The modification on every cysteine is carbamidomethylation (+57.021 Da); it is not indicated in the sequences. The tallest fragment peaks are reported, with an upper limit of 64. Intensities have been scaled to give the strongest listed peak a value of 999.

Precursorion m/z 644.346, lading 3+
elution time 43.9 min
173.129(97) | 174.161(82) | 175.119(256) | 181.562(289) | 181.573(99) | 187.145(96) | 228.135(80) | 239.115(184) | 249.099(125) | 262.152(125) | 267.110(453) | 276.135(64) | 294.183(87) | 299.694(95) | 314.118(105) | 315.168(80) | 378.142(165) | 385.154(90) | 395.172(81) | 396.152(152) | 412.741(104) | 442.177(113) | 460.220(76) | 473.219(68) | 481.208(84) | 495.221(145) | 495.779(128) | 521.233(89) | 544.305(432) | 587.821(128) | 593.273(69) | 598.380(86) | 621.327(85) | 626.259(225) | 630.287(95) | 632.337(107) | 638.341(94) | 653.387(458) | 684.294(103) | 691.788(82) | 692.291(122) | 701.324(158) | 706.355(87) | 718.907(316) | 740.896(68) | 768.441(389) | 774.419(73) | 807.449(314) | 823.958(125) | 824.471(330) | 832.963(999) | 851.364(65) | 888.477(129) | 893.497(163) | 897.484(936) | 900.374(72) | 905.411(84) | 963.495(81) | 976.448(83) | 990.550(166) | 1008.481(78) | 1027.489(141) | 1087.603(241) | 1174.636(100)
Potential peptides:
* HEEVMPLTAVPEPK[Acetyl]RR (very high)
Mods: acetylation on K14 | Chemical formula: C84H139N25O25S | Theoretical neutral mass: 1930.0095 Da | Share of listed intensity explained: 57% | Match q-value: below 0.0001 | Protein: Ribosome biogenesis protein ERB1 (ERB1, Q04660) | Residues: 250-265 | Protein's organism: Saccharomyces cerevisiae | Order not fixed by the main ion series: P6-A9, P11-E12, P13-R15
What each peak is: 832.96 -> y14 2+, 897.48 -> y15 2+, 653.39 -> y11 2+, 267.11 -> b2, 768.44 -> y13 2+, 824.47 -> y6, 718.91 -> y12 2+, 807.45 -> y6-NH3, 175.12 -> y1, 626.26 -> b5, 239.12 -> a2, 378.14 -> b3-H2O, 396.15 -> b3, 495.22 -> b4, 888.48 -> y15-H2O 2+, 823.96 -> y14-H2O 2+, 249.10 -> b2-H2O, 412.74 -> y6 2+, 299.69 -> y4 2+, 638.34 -> prec-H2O 3+, 598.38 -> y4, 1008.48 -> b9, 460.22 -> b8-H2O 2+

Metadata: Organism of origin: Saccharomyces cerevisiae. Digestion was done with trypsin. Fragment spectra were generated by HCD and measured on Orbitrap Eclipse.